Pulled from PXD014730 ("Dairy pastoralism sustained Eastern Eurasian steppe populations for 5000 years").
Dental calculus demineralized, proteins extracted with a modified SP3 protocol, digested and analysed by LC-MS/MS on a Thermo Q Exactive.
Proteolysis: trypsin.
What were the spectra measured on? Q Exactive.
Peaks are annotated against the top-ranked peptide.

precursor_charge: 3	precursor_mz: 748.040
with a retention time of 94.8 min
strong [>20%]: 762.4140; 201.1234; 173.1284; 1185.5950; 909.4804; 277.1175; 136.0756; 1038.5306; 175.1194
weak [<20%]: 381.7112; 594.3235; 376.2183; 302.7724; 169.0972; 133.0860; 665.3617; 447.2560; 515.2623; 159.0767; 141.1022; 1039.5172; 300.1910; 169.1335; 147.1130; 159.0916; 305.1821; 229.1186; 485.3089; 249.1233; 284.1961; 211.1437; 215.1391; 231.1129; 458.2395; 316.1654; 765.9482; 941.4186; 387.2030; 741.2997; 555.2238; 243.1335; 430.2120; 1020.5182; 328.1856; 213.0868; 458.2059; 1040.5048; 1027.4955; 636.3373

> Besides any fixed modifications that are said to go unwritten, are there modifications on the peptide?
Yes. The peptide carries the following: oxidation on M8.

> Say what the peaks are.
y1	147.1130
y3	305.1821
y4	376.2183
y5	447.2560
y6	594.3235
y7	665.3617
y8	762.4140
y8 2+	381.7112
y9	909.4804
y10	1038.5306
y11	1185.5950
b2	201.1234
b3	300.1910
y10-H2O	1020.5182
b9-NH3	941.4186
a2	173.1284
internal-PA-CO	141.1022
internal-GT	159.0767
internal-PA	169.0972
internal-FE-CO	249.1233
internal-FE	277.1175
internal-FPA	316.1654
internal-PAFA	387.2030
internal-PAFAA	458.2395
internal-PAFAAG	515.2623
W immonium	159.0916

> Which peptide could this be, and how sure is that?
TVVWNGPM[Oxidation]GVFEFPAFAAGTK (0.95)

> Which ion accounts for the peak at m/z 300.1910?
The ion b3 gives the peak at m/z 300.1910; it corresponds to the first 3 residues (TVV), charge 1+.